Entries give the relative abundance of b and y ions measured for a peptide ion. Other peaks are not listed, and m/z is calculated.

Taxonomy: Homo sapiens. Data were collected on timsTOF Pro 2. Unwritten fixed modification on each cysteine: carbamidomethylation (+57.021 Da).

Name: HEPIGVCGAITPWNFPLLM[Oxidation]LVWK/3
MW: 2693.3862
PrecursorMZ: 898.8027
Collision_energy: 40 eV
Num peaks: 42
267.109 15 b2
317.171 10 b6++
333.192 14 y2
425.697 15 b8++
432.261 17 y3
461.216 100 b9++
477.246 14 b4
508.304 19 y8++
517.758 22 b10++
534.267 17 b5
545.345 25 y4
568.282 43 b11++
581.838 21 y9++
616.808 23 b12++
633.336 27 b6
638.860 24 y10++
692.380 17 y5
709.848 18 b13++
766.869 30 b14++
780.426 61 y12++
793.366 19 b7
805.464 13 y6
830.950 23 y13++
840.404 44 b15++
850.388 62 b8
888.930 27 b16++
918.548 18 y7
921.425 38 b9
923.010 20 y15++
951.521 15 y16++
1015.601 34 y8
1034.509 66 b10
1075.532 22 b19++
1132.074 10 b20++
1135.556 79 b11
1162.669 35 y9
1166.123 12 y20++
1214.650 19 y21++
1276.712 8 y10
1418.688 15 b13
1532.731 11 b14
1559.844 3 y12

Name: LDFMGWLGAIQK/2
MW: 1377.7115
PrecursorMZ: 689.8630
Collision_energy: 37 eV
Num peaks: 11
376.187 64 b3
507.227 45 b4
516.314 57 y5
564.249 100 b5
629.398 99 y6
750.328 46 b6
815.477 21 y7
872.499 78 y8
991.471 48 b9
1003.539 42 y9
1150.608 56 y10

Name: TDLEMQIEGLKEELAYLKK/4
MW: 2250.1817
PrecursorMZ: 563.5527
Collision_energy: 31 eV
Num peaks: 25
276.181 86 y4++
388.292 28 y3
459.209 68 b4
551.355 29 y4
561.332 58 y9++
590.249 60 b5
617.874 55 y10++
622.392 100 y5
646.385 16 y11++
710.906 75 y12++
718.308 49 b6
735.476 60 y6
758.864 18 b13++
767.448 82 y13++
831.392 23 b7
831.477 47 y14++
864.519 53 y7
896.997 98 y15++
961.519 40 y16++
993.562 21 y8
1075.574 23 y18++
1121.656 38 y9
1130.540 42 b10
1516.720 14 b13
1533.889 21 y13

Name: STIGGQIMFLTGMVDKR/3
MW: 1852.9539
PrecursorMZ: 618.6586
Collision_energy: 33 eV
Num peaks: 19
303.214 66 y2
418.241 80 y3
517.309 43 y4
544.273 58 b6
599.310 60 y10++
648.350 39 y5
655.852 38 y11++
657.357 37 b7
705.371 100 y6
748.392 23 y13++
776.902 40 y14++
788.397 60 b8
806.419 32 y7
833.444 78 y15++
919.503 27 y8
935.466 47 b9
1048.550 37 b10
1066.571 35 y9
1197.612 26 y10

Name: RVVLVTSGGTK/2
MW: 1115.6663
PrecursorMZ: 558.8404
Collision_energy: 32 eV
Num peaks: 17
256.177 78 b2
305.182 48 y3
355.245 55 b3
362.203 72 y4
449.235 98 y5
468.329 56 b4
550.283 57 y6
567.398 88 b5
649.352 54 y7
668.445 64 b6
755.477 27 b7
762.436 72 y8
812.499 69 b8
861.504 61 y9
869.520 100 b9
960.572 22 y10
970.568 67 b10

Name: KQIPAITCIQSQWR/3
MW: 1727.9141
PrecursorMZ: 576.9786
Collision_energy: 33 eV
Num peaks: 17
370.245 20 b3
376.737 24 b7++
409.219 16 y6++
456.752 26 b8++
489.235 34 y7++
489.257 18 y3
538.335 83 b5
576.289 26 y4
577.324 85 b10++
651.419 29 b6
704.347 100 y5
752.466 10 b7
817.432 23 y6
912.497 10 b8
977.462 31 y7
1025.581 11 b9
1078.510 13 y8

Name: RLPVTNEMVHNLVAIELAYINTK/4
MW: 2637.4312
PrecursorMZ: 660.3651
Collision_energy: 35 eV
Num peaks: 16
362.203 60 y3
475.287 62 y4
520.781 66 b9++
589.311 31 b10++
638.351 69 y5
646.332 100 b11++
702.874 48 b12++
709.388 32 y6
752.409 64 b13++
787.927 83 b14++
822.472 43 y7
844.469 37 b15++
908.991 35 b16++
951.515 38 y8
1040.556 27 b9
1135.636 12 y10

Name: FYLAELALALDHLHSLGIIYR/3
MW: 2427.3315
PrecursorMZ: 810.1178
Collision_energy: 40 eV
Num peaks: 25
311.139 92 b2
424.223 43 b3
451.266 27 y3
495.260 20 b4
604.849 28 y10++
621.372 32 y5
624.303 22 b5
662.362 30 y11++
718.904 46 y12++
734.456 21 y6
737.387 23 b6
754.423 42 y13++
808.424 20 b7
810.965 49 y14++
821.488 8 y7
846.483 78 y15++
903.025 40 y16++
921.508 22 b8
958.547 28 y8
967.547 32 y17++
1003.065 64 y18++
1059.607 100 y19++
1071.631 13 y9
1141.139 19 y20++
1208.690 22 y10

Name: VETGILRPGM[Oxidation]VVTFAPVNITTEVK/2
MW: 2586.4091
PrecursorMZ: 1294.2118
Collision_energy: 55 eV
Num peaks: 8
375.224 57 y3
476.271 100 y4
577.319 82 y5
769.457 39 b7
1000.567 38 y9
1071.604 21 y10
1218.673 39 y11
1517.857 10 y14

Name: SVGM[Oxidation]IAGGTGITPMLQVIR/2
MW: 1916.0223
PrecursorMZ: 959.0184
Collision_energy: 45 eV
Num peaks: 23
244.129 73 b3
387.271 71 y3
391.165 100 b4
504.249 43 b5
515.330 46 y4
575.286 36 b6
628.414 59 y5
632.307 49 b7
689.329 69 b8
759.455 41 y6
790.376 59 b9
847.398 60 b10
856.507 66 y7
957.555 69 y8
960.482 76 b11
1061.530 35 b12
1070.639 22 y9
1127.661 91 y10
1228.708 35 y11
1285.730 21 y12
1342.751 6 y13
1413.788 29 y14
1526.872 36 y15